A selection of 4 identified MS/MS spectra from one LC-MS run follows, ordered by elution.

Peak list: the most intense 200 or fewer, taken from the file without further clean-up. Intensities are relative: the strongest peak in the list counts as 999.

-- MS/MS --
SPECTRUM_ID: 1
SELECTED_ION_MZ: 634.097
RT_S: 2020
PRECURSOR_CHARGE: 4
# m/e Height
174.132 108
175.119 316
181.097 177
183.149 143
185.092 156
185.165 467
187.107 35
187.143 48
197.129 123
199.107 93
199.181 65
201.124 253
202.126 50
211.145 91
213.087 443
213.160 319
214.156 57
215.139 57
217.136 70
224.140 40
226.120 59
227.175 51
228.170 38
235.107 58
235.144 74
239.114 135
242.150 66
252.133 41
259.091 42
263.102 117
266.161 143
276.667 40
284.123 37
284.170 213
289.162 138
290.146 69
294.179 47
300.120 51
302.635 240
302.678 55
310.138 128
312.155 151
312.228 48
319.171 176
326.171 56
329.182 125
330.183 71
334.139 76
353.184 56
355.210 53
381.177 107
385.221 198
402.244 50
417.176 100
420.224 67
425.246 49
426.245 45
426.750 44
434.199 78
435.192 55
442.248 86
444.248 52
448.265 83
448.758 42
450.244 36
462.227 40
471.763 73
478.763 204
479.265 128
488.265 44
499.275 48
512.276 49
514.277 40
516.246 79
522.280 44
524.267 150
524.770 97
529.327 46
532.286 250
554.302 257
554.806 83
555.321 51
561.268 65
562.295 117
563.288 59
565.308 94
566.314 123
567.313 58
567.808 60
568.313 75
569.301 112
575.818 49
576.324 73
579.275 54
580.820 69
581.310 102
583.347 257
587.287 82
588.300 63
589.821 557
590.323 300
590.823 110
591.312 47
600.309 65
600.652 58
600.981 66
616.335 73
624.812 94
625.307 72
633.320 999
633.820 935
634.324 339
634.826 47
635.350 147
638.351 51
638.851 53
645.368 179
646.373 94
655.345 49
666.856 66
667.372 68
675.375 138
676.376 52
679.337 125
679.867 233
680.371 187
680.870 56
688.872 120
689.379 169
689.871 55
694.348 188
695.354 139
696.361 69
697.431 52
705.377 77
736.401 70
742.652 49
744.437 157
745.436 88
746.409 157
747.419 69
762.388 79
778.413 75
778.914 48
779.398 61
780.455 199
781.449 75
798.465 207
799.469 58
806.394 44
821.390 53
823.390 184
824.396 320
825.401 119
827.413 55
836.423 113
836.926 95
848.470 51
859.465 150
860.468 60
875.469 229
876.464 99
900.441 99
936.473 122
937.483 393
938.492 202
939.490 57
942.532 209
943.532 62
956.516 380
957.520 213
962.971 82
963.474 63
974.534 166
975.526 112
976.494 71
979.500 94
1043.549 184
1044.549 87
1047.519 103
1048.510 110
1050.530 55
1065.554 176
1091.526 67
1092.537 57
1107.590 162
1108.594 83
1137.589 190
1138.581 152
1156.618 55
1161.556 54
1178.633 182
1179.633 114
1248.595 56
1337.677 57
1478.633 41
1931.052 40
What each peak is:
284.170 y2 +HK
385.221 y3 +T
532.286 y4 +F
645.368 y5 +L
744.437 y6 +V
859.465 y7 +D
956.516 y8 +P
478.763 y8^2
1043.549 y9 +S
522.280 y9^2
1156.618 y10 +L
514.277 y14^3
529.327 b4
798.465 b7 +PAT
448.265 b8^2 +P
1107.590 b10 +PD
554.302 b10^2
1178.633 b11 +A
589.821 b11^2
638.351 b12^2 +P
688.872 b13^2 +T
266.161 y2-H2O
762.388 y14-NH3^2
355.210 b3-H2O
780.455 b7-H2O
580.820 b11-H2O^2
581.310 b11-NH3^2
679.867 b13-H2O^2
736.401 b14-H2O^2
284.123 int. PDA
300.120 int. SPD
310.138 int. PPD
312.155 int. PDV
381.177 int. PPDA
426.245 int. RPAT
579.275 int. PATPPD
479.265 y8^2 13C
554.806 b10^2 13C
590.323 b11^2 13C
590.823 b11^2 13C2
638.851 b12^2 13C
646.373 y5 13C
680.371 b13-H2O^2 13C
680.870 b13-H2O^2 13C2
689.379 b13^2 13C
745.436 y6 13C
799.469 b7 13C
860.468 y7 13C
957.520 y8 13C
1044.549 y9 13C
1108.594 b10 13C
1179.633 b11 13C
Best match: KMLRPATPPDAPTLSPDVLFTHK with an M+1 precursor (very high)

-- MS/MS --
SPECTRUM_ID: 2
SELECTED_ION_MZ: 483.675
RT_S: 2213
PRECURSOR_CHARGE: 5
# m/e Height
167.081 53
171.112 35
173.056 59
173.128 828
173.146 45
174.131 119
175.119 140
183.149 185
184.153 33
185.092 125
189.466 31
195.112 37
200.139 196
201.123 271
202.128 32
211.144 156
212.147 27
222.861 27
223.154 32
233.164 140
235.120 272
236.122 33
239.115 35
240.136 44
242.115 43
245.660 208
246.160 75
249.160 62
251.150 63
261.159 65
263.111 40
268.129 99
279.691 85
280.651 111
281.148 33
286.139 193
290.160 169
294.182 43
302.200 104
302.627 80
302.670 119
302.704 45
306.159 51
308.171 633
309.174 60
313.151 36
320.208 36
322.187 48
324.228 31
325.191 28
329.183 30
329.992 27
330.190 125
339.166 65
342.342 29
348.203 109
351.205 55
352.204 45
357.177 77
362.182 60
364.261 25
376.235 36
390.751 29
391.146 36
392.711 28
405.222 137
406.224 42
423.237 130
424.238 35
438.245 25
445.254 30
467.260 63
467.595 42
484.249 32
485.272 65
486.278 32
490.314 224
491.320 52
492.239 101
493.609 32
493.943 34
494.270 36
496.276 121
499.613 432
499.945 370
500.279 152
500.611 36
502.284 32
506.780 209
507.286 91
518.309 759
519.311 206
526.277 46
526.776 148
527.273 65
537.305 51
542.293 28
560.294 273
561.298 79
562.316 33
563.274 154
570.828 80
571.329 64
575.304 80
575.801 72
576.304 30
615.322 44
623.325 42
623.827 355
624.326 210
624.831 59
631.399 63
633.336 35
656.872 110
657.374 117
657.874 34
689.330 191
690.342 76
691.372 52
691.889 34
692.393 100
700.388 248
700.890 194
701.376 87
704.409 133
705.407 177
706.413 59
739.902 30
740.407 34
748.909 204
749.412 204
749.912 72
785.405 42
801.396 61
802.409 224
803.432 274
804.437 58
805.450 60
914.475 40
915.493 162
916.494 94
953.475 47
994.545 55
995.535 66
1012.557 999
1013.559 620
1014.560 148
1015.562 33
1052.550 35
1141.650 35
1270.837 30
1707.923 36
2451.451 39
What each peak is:
175.119 y1 +R
322.187 y2 +F
423.237 y3 +T
560.294 y4 +H
280.651 y4^2
689.330 y5 +E
802.409 y6 +L
915.493 y7 +L
1012.557 y8 +P
506.780 y8^2
570.828 y9^2 +K
656.872 y11^2 +TA
438.245 y11^3
700.388 y12^2 +S
467.260 y12^3
748.909 y13^2 +P
499.613 y13^3
805.450 y14^2 +L
537.305 y14^3
171.112 b2 +AV
308.171 b3 +H
405.222 b4 +P
518.309 b5 +L
631.399 b6 +I
803.432 b8 +GD
542.293 y4-H2O
785.405 y6-NH3
392.711 y6-H2O^2
994.545 y8-H2O
995.535 y8-NH3
562.316 y9-NH3^2
691.372 y12-H2O^2
739.902 y13-H2O^2
1707.923 y15-NH3
290.160 b3-H2O
691.889 b14-H2O^2
692.393 b14-NH3^2
740.407 b15-H2O^2
490.314 a5
167.081 int. PS-H2O
173.056 int. GD
183.149 int. PL-CO
185.092 int. PS
200.139 int. AK
211.144 int. PL
235.120 int. HP
239.115 int. HT
286.139 int. IGD
324.228 int. PLI
348.203 int. HPL
357.177 int. PSTA
485.272 int. PSTAK
496.276 int. PLIGD
184.153 int. PL-CO 13C
212.147 int. PL 13C
236.122 int. HP 13C
309.174 b3 13C
406.224 b4 13C
424.238 y3 13C
467.595 y12^3 13C
486.278 int. PSTAK 13C
491.320 a5 13C
499.945 y13^3 13C
500.279 y13^3 13C2
500.611 y13^3 13C3
507.286 y8^2 13C
519.311 b5 13C
561.298 y4 13C
571.329 y9^2 13C
657.374 y11^2 13C
657.874 y11^2 13C2
700.890 y12^2 13C
749.412 y13^2 13C
749.912 y13^2 13C2
804.437 b8 13C
916.494 y7 13C
1013.559 y8 13C
1014.560 y8 13C2
1015.562 y8 13C3
Best match: AVHPLIGDLPSTAKPLLEHTFR with an M+2 precursor (very high)

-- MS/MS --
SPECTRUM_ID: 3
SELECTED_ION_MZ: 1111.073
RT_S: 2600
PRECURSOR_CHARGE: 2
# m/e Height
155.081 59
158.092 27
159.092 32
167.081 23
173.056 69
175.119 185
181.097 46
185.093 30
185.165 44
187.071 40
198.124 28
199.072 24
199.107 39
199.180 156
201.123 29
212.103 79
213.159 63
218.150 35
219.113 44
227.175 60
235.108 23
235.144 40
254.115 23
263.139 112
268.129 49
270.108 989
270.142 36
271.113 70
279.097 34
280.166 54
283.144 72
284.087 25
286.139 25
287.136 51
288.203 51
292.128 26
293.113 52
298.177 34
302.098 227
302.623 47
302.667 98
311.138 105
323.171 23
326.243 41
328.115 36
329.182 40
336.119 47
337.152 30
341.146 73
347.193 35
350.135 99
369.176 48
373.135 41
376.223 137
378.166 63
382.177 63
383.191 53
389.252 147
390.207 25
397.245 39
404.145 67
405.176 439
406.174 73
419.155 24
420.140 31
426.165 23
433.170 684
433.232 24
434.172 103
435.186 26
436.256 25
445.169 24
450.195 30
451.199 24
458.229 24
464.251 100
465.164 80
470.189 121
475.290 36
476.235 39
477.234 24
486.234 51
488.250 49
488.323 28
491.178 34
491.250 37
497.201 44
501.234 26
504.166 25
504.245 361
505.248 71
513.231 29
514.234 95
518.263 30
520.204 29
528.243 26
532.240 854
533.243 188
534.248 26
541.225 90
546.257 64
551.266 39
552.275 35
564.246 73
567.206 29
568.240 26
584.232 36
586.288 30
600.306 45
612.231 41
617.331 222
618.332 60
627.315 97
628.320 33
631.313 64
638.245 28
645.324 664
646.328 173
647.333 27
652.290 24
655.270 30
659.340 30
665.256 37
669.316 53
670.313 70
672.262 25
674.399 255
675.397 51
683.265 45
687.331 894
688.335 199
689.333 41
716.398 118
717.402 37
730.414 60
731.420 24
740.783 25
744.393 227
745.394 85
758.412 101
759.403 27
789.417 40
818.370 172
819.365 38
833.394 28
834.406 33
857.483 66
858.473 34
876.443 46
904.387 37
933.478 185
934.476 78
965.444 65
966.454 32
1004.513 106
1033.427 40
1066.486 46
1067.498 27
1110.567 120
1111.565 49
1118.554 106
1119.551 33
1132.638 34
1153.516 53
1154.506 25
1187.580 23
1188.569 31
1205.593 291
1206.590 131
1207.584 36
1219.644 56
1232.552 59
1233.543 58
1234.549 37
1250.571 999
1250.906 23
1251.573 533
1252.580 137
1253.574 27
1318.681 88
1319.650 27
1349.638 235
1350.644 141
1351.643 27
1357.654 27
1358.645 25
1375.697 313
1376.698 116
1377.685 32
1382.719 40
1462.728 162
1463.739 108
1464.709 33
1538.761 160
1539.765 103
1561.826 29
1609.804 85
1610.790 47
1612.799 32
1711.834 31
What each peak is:
218.150 y2 +AK
347.193 y3 +E
476.235 y4 +E
687.331 y6 +PN
818.370 y7 +M
965.444 y8 +F
1066.486 y9 +T
1153.516 y10 +S
1250.571 y11 +P
1349.638 y12 +V
1462.728 y13 +I
227.175 b2 +LI
659.340 b6
758.412 b7 +V
201.123 y2-NH3
329.182 y3-H2O
669.316 y6-H2O
1232.552 y11-H2O
199.180 a2
730.414 a7
1110.567 precursor^2
268.129 int. PST-H2O
270.108 int. PGD
286.139 int. PST
336.119 int. GDY
341.146 int. PNE
373.135 int. NEE
376.223 int. YVI
378.166 int. DYV
383.191 int. IPGD
397.245 int. IVPS
433.170 int. PGDY
435.186 int. GDYV
470.189 int. PNEE
475.290 int. YVIV
491.250 int. DYVI
532.240 int. PGDYV
541.225 int. PNEEA
564.246 int. PSTFM
645.324 int. PGDYVI
271.113 int. PGD 13C
434.172 int. PGDY 13C
477.234 y4 13C
533.243 int. PGDYV 13C
534.248 int. PGDYV 13C2
646.328 int. PGDYVI 13C
647.333 int. PGDYVI 13C2
670.313 y6-H2O 13C
688.335 y6 13C
689.333 y6 13C2
731.420 a7 13C
966.454 y8 13C
1067.498 y9 13C
1251.573 y11 13C
1252.580 y11 13C2
1253.574 y11 13C3
1350.644 y12 13C
1351.643 y12 13C2
1463.739 y13 13C
Best match: LIPGDYVIVPSTFMPNEEAK with an M+1 precursor (very high)

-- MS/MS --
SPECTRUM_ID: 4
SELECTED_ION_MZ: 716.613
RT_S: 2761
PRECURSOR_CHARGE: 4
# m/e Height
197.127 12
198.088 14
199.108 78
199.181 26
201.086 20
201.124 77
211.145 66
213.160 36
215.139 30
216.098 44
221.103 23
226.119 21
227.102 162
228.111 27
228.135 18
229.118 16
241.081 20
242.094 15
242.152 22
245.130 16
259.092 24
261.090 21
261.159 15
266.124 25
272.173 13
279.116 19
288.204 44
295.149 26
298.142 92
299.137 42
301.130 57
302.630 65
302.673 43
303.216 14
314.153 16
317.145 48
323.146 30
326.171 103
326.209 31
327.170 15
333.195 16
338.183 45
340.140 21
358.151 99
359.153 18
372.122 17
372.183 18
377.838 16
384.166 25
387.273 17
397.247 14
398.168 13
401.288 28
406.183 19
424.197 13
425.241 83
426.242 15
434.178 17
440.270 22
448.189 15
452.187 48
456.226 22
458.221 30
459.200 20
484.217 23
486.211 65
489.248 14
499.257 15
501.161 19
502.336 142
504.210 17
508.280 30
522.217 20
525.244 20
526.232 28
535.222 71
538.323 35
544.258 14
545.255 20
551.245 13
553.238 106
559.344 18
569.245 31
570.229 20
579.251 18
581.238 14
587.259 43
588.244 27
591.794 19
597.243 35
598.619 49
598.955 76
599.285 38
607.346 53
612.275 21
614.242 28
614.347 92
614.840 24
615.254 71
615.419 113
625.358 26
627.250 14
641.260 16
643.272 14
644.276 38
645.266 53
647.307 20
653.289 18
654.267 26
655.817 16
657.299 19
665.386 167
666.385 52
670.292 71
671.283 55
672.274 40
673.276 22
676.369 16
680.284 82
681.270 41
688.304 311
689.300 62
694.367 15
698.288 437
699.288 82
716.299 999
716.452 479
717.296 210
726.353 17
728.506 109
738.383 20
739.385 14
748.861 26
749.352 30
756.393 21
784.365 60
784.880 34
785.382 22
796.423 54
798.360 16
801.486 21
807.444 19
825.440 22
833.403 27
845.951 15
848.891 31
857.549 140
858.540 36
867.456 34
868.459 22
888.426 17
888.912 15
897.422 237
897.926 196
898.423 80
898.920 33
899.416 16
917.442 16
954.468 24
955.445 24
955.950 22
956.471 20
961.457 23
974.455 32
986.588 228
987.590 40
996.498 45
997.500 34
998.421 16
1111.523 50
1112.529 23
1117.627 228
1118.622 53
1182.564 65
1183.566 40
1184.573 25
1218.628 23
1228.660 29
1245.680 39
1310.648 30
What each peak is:
303.216 y2 +KR
440.270 y3 +H
665.386 y5 +PQ
333.195 y5^2
796.423 y6 +M
867.456 y7 +A
996.498 y8 +E
1111.523 y9 +D
1182.564 y10 +A
591.794 y10^2
1310.648 y11 +Q
655.817 y11^2
748.861 y12^2 +W
784.365 y13^2 +A
848.891 y14^2 +E
897.422 y15^2 +P
598.619 y15^3
1218.628 y21^2
201.124 b2 +SL
625.358 b6
647.307 y11-NH3^2
888.426 y15-H2O^2
888.912 y15-NH3^2
508.280 b5-H2O
607.346 b6-H2O
598.955 y15^3 13C
599.285 y15^3 13C2
666.385 y5 13C
868.459 y7 13C
897.926 y15^2 13C
898.423 y15^2 13C2
898.920 y15^2 13C3
997.500 y8 13C
1112.529 y9 13C
1183.566 y10 13C
1184.573 y10 13C2
Best match: SLPEVVISMIPEAWQADEAMPQHKR with an M+1 precursor (very high)

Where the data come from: The sample analysed here came from Echinococcus multilocularis. Vesicle tissue lysed in 8 M urea, reduced, alkylated, short SDS-PAGE, lane cut into five slices, in-gel trypsin digestion; nanoLC C18 40-min gradient on Q Exactive, data-dependent top-10 label-free acquisition. The sample: material: metacestode vesicle tissue; method: nanoLC C18, Q Exactive, data-dependent label-free. Proteins were subjected to digestion with trypsin. Ions fragmented via HCD.